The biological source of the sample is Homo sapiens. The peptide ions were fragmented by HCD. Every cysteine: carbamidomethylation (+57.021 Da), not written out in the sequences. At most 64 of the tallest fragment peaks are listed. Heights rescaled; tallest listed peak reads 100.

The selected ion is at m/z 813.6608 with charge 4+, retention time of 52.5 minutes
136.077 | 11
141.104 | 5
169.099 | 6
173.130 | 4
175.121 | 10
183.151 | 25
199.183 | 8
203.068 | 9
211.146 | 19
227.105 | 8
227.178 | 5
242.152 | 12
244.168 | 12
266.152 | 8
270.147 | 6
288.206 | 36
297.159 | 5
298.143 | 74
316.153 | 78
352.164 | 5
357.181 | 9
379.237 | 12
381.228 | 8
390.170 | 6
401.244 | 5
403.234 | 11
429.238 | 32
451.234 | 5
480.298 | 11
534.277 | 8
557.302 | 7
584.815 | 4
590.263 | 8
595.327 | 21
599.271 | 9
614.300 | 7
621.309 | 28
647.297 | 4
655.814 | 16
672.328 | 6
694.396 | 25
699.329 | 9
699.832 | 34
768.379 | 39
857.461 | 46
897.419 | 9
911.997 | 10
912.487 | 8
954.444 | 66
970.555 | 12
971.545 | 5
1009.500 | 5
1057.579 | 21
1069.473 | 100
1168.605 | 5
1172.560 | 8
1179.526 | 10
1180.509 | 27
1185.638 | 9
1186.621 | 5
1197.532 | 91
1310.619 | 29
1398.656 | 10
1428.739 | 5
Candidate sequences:
#1 [Carbamyl]-VNGLTLGGQKCSVIRDSLLQDGEFSMDLR: highly likely
Mods: carbamylation on the N-terminus; Elemental formula: C136H227N41O47S2; Bond coverage: 11 of 28; From protein: Profilin-1 (PFN1, P07737); Position in protein: 61-89; Organism: Homo sapiens; Precursor neutral mass: 3250.614 Da; Order not fixed by the main ion series: V1-L18
Fragment assignments:
175.12 y1
288.21 y2
403.23 y3
534.28 y4
621.31 y5
768.38 y6
897.42 y7
954.44 y8
1069.47 y9
1197.53 y10
599.27 y10 2+
1310.62 y11
655.81 y11 2+
1179.53 y10-H2O
1180.51 y10-NH3
590.26 y10-H2O 2+
647.30 y11-NH3 2+
199.18 internal LL-CO
203.07 internal DS
227.18 internal LL
242.15 internal LQ
298.14 internal DSL-H2O
316.15 internal DSL
357.18 internal LQD
429.24 internal DSLL